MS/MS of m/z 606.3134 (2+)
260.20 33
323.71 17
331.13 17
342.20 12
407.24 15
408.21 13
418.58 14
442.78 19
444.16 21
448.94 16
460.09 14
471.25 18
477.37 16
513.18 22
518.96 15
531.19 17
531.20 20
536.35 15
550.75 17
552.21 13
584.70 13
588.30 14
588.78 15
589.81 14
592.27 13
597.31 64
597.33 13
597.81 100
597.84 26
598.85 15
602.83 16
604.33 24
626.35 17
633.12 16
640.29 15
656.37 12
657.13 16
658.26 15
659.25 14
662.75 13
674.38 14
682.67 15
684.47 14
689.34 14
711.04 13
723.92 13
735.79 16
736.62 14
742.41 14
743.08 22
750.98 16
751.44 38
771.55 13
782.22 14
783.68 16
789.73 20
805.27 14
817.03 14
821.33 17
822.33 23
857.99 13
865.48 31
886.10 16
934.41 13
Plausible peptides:
#1 QSMNSQYLKL (90%)
Monoisotopic mass: 1210.6016 Da; Precursor error: +8.8 ppm; Share of listed intensity explained: 23%; Backbone bonds with an ion: 4 of 9; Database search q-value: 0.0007; From protein: Lysosomal protective protein (Ctsa, P16675); Order not fixed by the main ion series: Q1-M3, S5-Q6, Y7-L8, K9-L10
Fragment matches: y2 = 260.20; y4 = 536.35; y6 = 751.44; y7 = 865.48; b4-NH3 = 444.16; b5-NH3 = 531.19; b6-H2O = 658.26; b6-NH3 = 659.25; b7-H2O = 821.33; b8-H2O = 934.41; prec-H2O++ = 597.31

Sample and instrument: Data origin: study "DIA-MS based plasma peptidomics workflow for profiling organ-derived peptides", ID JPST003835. Sample from Mus musculus. Enzyme field: none; sample not digested. The instrument used was timsTOF HT.